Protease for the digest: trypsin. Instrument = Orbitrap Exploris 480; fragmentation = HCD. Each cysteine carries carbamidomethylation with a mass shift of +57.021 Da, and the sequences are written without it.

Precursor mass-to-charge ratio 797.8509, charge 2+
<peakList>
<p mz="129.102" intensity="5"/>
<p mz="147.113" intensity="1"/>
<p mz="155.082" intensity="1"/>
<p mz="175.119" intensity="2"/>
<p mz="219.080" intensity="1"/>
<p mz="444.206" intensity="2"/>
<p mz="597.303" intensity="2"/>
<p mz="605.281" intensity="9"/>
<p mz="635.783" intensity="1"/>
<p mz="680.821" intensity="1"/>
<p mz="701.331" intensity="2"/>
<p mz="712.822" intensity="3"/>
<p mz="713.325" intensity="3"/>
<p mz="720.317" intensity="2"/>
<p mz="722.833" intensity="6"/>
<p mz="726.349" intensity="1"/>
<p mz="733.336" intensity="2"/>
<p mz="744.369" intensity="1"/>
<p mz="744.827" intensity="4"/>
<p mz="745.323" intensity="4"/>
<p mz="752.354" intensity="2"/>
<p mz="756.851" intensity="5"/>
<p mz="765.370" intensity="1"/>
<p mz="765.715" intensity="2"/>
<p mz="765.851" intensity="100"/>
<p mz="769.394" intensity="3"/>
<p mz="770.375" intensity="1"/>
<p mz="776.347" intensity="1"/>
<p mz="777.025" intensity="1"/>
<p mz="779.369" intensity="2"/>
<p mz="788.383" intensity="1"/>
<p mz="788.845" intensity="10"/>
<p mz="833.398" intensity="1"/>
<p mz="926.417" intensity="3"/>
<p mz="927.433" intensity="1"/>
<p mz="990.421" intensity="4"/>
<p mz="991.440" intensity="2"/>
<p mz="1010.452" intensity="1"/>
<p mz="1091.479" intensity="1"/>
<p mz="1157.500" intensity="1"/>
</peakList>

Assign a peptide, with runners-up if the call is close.
EM[+15.9949]AREELDACQAR
Confidence: 0.99
Other possibilities: n/a

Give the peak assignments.
765.851 → precursor-CH4SO^2
788.845 → precursor-H2O^2
605.281 → y5
990.421 → b8
926.417 → b8-CH4SO
175.119 → y1
720.317 → y6
733.336 → y12^2
701.331 → y12-CH4SO^2
1091.479 → y9
833.398 → y7